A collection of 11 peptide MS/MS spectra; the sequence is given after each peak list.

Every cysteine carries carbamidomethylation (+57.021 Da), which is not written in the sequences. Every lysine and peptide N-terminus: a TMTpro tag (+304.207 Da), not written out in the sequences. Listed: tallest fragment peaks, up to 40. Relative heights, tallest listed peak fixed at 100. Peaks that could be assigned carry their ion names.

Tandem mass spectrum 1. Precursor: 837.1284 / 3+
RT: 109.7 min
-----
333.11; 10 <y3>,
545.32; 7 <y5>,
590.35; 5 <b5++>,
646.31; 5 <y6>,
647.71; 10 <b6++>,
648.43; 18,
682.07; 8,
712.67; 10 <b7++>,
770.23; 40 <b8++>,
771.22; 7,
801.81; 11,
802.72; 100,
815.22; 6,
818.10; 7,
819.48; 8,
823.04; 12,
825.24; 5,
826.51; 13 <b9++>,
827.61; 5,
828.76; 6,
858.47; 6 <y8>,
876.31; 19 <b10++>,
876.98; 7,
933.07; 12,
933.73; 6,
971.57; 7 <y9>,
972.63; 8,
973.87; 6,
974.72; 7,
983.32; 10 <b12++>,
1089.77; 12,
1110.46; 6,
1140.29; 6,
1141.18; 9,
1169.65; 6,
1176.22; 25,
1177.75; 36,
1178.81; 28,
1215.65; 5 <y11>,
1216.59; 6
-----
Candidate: ELKAEDEDIVLTPDGTR
Certainty: 99%

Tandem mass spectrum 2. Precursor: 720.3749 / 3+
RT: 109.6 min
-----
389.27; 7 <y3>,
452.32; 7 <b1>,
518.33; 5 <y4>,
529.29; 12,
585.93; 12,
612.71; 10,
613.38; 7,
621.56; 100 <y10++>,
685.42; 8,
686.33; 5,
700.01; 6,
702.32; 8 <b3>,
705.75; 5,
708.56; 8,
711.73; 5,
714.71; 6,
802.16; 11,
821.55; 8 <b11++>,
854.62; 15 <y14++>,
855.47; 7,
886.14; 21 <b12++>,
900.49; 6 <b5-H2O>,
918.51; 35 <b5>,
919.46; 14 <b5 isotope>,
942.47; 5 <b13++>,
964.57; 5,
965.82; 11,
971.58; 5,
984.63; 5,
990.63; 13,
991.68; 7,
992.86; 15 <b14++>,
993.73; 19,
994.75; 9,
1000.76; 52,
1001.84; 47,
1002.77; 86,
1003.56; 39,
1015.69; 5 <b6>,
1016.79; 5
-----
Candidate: FYSSEPNNLREELTR
Certainty: 99%
Protein match: Band 4.1-like protein 5 (EPB41L5, Q9HCM4)

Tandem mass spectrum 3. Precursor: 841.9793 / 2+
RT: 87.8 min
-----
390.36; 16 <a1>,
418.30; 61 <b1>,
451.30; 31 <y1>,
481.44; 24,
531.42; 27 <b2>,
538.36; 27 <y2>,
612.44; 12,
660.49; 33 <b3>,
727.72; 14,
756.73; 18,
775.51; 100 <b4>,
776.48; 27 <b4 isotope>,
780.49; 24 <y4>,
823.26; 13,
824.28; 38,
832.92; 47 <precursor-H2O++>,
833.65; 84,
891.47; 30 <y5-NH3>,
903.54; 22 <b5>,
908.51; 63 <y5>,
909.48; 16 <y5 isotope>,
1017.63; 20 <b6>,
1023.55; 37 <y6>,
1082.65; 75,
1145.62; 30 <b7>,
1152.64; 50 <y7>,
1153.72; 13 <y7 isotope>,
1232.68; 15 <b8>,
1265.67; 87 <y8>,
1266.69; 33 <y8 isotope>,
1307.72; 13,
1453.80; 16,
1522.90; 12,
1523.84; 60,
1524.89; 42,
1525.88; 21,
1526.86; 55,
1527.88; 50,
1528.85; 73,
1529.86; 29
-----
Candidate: IIEDQNQSK
Certainty: 99%
Protein match: Thyroid receptor-interacting protein 11 (TRIP11, Q15643)

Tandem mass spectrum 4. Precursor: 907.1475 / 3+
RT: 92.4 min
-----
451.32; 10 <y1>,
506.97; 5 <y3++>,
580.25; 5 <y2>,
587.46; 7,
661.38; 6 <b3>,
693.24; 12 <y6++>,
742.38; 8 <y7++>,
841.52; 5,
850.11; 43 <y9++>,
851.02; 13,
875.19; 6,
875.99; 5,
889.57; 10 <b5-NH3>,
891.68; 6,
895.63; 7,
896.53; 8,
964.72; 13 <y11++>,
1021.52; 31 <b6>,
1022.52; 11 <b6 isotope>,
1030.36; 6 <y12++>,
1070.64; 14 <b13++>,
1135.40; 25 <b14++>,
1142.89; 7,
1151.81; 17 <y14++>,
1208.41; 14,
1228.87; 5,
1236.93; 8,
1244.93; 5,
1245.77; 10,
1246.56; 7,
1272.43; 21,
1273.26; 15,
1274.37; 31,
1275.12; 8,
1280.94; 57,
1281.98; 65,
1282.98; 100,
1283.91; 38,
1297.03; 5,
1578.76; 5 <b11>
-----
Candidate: LNEMNDSQVNEEKEK
Certainty: 99%
Protein match: Zinc finger FYVE domain-containing protein 9 (ZFYVE9, O95405)

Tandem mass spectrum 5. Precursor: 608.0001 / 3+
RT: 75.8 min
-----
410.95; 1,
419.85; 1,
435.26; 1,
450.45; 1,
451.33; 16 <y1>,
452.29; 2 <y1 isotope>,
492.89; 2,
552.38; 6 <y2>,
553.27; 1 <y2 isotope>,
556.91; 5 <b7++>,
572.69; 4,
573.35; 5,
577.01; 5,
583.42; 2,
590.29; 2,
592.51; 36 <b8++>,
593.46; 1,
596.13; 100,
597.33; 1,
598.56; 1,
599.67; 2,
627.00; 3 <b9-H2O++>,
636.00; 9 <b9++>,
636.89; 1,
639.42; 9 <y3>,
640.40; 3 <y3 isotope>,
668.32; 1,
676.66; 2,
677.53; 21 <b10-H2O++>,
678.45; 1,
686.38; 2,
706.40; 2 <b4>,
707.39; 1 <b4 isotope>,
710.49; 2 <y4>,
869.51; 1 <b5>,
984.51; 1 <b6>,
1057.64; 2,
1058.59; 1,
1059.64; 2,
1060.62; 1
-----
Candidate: TTAQYDQASTK
Certainty: 90%
Protein match: Centromere protein F (CENPF, P49454)

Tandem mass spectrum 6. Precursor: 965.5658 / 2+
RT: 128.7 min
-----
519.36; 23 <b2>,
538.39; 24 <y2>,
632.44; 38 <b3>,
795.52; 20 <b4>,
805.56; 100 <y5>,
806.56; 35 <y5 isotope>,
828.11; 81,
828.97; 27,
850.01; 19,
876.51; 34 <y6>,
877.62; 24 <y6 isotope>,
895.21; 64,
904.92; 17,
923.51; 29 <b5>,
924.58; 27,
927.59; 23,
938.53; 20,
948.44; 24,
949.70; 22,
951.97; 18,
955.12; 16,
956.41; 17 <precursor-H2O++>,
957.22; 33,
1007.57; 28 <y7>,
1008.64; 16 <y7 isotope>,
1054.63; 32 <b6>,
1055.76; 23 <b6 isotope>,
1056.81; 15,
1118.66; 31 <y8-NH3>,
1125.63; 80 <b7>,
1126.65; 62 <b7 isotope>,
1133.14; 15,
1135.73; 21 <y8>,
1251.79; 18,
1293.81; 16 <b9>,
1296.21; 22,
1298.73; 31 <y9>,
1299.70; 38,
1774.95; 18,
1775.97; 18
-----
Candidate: TLIYQMAPAVSK
Certainty: 99%
Protein match: Adenomatous polyposis coli protein (APC, P25054)

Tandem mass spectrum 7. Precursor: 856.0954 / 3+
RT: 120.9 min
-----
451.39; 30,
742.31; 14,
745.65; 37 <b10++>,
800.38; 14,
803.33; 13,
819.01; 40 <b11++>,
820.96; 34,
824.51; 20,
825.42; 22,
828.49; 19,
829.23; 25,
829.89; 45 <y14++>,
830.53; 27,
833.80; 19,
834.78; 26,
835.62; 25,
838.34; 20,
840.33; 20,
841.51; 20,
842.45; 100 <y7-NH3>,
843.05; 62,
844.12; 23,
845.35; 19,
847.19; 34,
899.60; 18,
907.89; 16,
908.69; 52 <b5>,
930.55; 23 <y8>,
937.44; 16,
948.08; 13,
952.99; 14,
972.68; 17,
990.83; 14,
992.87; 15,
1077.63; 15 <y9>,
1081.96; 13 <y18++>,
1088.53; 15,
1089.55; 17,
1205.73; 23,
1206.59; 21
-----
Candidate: VYVIEPHSMEFAPCQVEAR
Certainty: 90%
Protein match: Nuclear pore membrane glycoprotein 210 (NUP210, Q8TEM1)

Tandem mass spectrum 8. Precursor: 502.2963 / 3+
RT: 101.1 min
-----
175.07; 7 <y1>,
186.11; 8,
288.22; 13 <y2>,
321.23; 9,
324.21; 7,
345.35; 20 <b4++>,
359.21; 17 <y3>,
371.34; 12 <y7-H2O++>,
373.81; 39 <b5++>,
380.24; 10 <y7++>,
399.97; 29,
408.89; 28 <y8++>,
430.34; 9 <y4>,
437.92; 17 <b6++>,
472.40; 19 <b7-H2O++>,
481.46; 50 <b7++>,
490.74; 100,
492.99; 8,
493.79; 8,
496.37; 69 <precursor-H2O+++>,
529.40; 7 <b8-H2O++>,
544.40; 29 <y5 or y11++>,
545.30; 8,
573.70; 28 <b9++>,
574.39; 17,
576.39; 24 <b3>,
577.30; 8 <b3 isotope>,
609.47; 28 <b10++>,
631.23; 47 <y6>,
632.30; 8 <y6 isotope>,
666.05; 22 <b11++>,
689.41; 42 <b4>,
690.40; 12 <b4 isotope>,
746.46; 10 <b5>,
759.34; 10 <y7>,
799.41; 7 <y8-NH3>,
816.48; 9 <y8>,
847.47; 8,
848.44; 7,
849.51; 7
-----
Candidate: LTGLGQSNAALR
Certainty: 99%
Protein match: Golgin subfamily A member 3 (GOLGA3, Q08378)

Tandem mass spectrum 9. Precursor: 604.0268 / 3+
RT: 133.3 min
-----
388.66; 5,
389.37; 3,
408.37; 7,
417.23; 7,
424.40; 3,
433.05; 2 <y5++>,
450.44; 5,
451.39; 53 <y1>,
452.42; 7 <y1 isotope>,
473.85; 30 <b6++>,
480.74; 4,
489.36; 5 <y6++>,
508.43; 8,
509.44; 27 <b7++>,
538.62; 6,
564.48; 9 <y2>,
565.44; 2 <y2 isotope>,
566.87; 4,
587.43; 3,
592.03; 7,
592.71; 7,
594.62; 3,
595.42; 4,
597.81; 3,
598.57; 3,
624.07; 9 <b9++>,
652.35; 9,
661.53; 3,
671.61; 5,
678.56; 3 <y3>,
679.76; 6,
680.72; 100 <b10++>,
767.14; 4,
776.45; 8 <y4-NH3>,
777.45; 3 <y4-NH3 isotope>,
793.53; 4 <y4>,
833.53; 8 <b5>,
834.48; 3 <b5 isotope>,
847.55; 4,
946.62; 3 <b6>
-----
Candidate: DLNSVLADNLK
Certainty: 99%
Protein match: VWFA and cache domain-containing protein 1 (CACHD1, Q5VU97)

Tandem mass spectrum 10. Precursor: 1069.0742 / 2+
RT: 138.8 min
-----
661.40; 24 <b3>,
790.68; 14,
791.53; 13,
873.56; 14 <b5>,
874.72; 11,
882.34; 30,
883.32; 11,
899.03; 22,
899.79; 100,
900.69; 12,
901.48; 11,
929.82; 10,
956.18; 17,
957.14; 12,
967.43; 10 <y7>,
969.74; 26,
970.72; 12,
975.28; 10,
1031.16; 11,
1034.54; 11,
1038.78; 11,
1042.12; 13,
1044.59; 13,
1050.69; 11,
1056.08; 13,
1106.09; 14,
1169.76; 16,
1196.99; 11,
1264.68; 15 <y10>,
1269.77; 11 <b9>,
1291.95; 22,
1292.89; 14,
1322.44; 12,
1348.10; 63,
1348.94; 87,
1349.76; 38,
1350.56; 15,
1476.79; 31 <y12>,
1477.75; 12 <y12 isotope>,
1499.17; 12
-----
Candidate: EVQPDVVVVELCQYR
Certainty: 90%
Protein match: TraB domain-containing protein (TRABD, Q9H4I3)

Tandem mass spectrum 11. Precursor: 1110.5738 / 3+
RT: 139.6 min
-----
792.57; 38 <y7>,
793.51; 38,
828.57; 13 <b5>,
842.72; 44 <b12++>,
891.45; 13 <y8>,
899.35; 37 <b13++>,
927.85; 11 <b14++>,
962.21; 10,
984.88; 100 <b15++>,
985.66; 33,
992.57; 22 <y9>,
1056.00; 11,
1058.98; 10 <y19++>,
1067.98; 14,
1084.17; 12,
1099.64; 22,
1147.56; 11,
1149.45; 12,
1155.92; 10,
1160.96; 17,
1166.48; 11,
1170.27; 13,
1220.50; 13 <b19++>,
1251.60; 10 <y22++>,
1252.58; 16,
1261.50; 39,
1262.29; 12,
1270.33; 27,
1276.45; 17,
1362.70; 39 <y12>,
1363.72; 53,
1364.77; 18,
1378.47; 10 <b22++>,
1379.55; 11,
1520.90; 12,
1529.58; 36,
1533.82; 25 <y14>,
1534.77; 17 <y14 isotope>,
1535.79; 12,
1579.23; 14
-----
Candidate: SSLVHLLCQNQVLGNPSWTVGCSVDVR
Certainty: 90%
Protein match: Rab-like protein 3 (RABL3, Q5HYI8)

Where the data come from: The sample was sourced from Homo sapiens. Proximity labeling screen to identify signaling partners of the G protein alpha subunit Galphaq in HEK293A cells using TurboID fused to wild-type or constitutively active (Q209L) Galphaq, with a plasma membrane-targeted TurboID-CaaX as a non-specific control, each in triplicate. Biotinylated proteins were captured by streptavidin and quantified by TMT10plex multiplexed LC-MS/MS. Digest: trypsin. The spectra come from Orbitrap Fusion, and fragmentation was by CID. Fragments were measured at unit resolution, so match them within 0.5 m/z.